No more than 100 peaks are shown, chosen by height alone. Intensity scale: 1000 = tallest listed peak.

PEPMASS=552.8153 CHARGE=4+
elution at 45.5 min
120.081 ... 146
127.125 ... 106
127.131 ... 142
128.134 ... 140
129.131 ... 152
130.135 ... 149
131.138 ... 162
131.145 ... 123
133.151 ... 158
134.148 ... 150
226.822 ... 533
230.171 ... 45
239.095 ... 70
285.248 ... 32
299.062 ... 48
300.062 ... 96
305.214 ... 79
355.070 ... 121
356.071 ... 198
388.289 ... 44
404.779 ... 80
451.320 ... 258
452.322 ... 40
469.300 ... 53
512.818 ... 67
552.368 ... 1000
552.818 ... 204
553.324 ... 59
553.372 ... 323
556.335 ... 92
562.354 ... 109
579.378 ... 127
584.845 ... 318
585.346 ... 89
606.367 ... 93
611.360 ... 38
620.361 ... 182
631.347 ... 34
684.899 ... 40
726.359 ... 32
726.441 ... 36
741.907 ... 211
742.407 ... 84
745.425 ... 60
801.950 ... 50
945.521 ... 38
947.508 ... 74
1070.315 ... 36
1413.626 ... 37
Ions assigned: 451.320 y1, 579.378 y2, 726.441 y3, 404.779 b2^2, 469.300 b3^2, 512.818 b4^2, 556.335 b5^2, 584.845 b6^2, 620.361 b7^2, 741.907 b9^2, 562.354 y2-NH3, 611.360 b7-H2O^2, 552.818 p^4, 120.081 F immonium, 305.214 tag ion, 127.125 tag reporter, 127.131 tag reporter, 128.134 tag reporter, 129.131 tag reporter, 130.135 tag reporter, 131.138 tag reporter, 131.145 tag reporter, 133.151 tag reporter, 134.148 tag reporter, 452.322 y1 iso1, 585.346 b6^2 iso1, 742.407 b9^2 iso1
Matches:
- (tmtpro)-AK(tmtpro)ESSGAQDFQK(tmtpro) 99%
Theoretical neutral mass: 2207.2368 Da; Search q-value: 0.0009; Residues the ladder does not order: A1-K2, Q8-D9

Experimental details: The sample comes from Bdellovibrio bacteriovorus HD100. Digest: trypsin. The mass spectrometer used for acquisition was Orbitrap Fusion Lumos.